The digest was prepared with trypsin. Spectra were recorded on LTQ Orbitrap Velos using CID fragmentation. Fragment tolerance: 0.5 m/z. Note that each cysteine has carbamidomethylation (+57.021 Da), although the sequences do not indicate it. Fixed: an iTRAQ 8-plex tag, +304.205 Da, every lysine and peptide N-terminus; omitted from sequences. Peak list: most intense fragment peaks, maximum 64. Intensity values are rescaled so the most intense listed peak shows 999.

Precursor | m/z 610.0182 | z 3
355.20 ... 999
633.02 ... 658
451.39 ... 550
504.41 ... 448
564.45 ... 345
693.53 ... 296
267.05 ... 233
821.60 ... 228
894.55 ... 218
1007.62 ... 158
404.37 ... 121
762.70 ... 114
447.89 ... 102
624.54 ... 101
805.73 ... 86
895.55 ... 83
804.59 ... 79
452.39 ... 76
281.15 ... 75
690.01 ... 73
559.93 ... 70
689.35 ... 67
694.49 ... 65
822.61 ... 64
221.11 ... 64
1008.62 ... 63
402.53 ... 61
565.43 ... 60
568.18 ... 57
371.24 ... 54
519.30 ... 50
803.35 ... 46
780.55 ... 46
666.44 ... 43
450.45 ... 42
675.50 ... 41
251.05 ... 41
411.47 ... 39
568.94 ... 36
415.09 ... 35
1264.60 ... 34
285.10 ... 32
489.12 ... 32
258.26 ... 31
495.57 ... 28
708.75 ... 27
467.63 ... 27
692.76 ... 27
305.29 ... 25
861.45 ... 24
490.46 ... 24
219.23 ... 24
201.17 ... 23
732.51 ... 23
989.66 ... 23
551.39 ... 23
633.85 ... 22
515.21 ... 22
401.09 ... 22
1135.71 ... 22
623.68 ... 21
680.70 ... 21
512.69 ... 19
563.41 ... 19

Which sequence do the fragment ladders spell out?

The uncharged mass of the precursor at m/z 610.0182 (3+) is 1827.033 Da.

Series: y; read from: C-terminus; start: water plus a proton (19.018):
y1 451.39: +432.37 = K(+304.21)
y2 564.45: +113.06 = L/I
y3 693.53: +129.08 = E
y4 821.60: +128.07 = Q
Subtract the last y ion from the whole peptide (MH+): 1006.44 = an unresolved gap

From a start of one proton (1.007), the b ions read from the N-terminal end:
b1 404.37: +403.36 = V with the terminal +304.21
b2 519.30: +114.93 = D
b3 666.44: +147.14 = F
b4 780.55: +114.11 = N
b5 894.55: +114.00 = N
b6 1007.62: +113.07 = L/I
b7 1135.71: +128.09 = Q
From: last b ion; to: whole peptide (MH+ - H2O); difference: 674.32 = an unresolved gap

For the matched peptide, VDFNNLQELK, the calculated mass is 1827.035 Da. Caveat: nothing in these steps tells L from I.

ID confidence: high
Peaks accounted for: [(404.37, "b1"), (411.47, "y4^2+"), (447.89, "b5^2+"), (451.39, "y1"), (452.39, "y1 isotope"), (504.41, "b6^2+"), (519.30, "b2"), (564.45, "y2"), (565.43, "y2 isotope"), (633.02, "b8^2+"), (666.44, "b3"), (675.50, "y3-H2O"), (693.53, "y3"), (694.49, "y3 isotope"), (780.55, "b4"), (804.59, "y4-NH3"), (821.60, "y4"), (822.61, "y4 isotope"), (894.55, "b5"), (895.55, "b5 isotope"), (1007.62, "b6"), (1008.62, "b6 isotope"), (1135.71, "b7")]